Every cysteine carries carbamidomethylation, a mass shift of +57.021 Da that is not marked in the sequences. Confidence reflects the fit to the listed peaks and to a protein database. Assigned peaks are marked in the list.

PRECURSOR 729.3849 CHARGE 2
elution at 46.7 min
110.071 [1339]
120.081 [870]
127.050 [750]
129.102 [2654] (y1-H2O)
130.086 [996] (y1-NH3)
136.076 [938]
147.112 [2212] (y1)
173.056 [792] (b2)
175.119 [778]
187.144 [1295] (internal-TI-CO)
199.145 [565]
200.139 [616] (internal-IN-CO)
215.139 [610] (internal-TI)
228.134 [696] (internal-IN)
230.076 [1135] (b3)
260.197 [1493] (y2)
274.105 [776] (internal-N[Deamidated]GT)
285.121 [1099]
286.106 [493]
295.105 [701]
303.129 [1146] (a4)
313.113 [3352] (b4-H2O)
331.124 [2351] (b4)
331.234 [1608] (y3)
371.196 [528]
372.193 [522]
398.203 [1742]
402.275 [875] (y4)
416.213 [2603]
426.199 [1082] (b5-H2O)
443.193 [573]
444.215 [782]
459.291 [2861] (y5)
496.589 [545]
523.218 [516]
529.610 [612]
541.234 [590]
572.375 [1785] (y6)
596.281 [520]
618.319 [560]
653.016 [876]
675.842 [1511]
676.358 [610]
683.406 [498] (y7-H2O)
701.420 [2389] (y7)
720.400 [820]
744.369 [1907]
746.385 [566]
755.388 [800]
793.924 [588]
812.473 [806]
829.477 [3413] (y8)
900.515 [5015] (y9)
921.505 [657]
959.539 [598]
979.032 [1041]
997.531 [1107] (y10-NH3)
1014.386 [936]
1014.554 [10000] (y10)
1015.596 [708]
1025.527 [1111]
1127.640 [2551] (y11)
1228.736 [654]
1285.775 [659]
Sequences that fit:
- GN[Deamidated]GTINAQELGAALK (prob. 0.99)
PTMs: deamidation on N2 | Formula: C61H104N18O23 | Calculated mass: 1456.7522 Da | Error: +2.1 ppm | Matched intensity: 62% | Backbone bonds with an ion: 13 of 14 | Taxon: Homo sapiens | Observed mass: 1456.755 Da | Order not fixed by the main ion series: G1-N2

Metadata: This one is from Homo sapiens. Fragmentation was done with HCD.